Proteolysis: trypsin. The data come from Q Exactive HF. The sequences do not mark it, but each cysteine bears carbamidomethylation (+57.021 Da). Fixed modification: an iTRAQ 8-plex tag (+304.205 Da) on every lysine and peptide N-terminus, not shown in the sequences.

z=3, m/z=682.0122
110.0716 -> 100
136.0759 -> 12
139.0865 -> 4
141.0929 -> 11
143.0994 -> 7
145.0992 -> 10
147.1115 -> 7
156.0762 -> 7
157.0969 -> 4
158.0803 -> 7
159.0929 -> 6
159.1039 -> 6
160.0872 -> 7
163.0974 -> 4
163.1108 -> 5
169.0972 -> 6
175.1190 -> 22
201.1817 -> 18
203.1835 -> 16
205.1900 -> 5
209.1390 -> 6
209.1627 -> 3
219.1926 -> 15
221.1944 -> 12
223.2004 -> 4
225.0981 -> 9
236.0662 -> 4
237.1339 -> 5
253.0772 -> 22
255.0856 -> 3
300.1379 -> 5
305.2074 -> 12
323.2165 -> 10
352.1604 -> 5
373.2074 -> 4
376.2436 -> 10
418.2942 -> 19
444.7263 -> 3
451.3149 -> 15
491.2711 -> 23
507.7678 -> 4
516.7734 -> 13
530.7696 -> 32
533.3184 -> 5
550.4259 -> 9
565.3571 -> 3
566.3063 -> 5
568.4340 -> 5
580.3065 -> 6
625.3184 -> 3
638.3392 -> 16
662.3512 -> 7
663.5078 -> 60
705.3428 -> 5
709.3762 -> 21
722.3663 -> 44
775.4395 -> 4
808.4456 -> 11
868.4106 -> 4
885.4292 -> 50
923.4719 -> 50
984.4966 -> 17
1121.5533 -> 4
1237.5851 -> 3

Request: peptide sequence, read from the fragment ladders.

Since the precursor at m/z 682.0122 has charge 3+, its neutral mass is 2043.015 Da.

y-ion ladder, read starting at the C-terminus, from H2O plus a proton (19.018):
y1 175.1190: +156.1012 = R
y ion 625.3184: +450.1994 = a gap that this step does not resolve
y ion 722.3663: +97.0479 = P
y ion 885.4292: +163.0629 = Y
y ion 984.4966: +99.0674 = V
y ion 1121.5533: +137.0567 = H
Subtract the last y ion from the whole peptide (MH+): 922.47 = a gap that this step does not resolve

The b series goes from the N-terminus, and its starting value is a proton (1.007):
b1 376.2436: +375.2363 = A with the terminal +304.21
b2 491.2711: +115.0275 = D
b3 638.3392: +147.0681 = F
b4 709.3762: +71.0370 = A
b5 808.4456: +99.0694 = V
b6 923.4719: +115.0263 = D

Partial sequence: ADFAVDHVYP<450.1994>R.

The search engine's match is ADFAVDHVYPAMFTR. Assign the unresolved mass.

AMFT weighs 450.194, for the gap of 450.1994.
The peptide's calculated mass is 2043.019 Da.

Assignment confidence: near certain
Assigned peaks: 110.0716 is imm(H); 136.0759 is imm(Y); 169.0972 is PA internal; 175.1190 is y(1); 209.1390 is HV-CO internal; 237.1339 is HV internal; 300.1379 is PAM internal; 352.1604 is VDH internal; 376.2436 is b(1); 491.2711 is b(2); 530.7696 is b(7)++; 580.3065 is b(8)++; 625.3184 is y(5); 638.3392 is b(3); 705.3428 is y(6)-NH3; 709.3762 is b(4); 722.3663 is y(6); 808.4456 is b(5); 868.4106 is y(7)-NH3; 885.4292 is y(7); 923.4719 is b(6); 984.4966 is y(8); 1121.5533 is y(9)